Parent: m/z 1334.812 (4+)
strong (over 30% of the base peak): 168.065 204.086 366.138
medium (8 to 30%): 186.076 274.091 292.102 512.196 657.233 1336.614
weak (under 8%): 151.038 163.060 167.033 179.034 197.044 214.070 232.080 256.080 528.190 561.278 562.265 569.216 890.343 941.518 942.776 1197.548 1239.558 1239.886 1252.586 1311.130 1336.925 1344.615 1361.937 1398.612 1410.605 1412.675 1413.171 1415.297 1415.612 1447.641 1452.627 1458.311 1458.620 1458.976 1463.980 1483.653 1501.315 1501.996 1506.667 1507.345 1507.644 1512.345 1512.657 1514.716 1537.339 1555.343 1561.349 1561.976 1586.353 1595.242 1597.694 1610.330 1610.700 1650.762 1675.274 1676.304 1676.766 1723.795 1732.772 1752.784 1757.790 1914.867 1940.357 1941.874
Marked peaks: none
Likeliest peptide: not identified

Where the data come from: The protease used was trypsin. How were the ions fragmented? By HCD.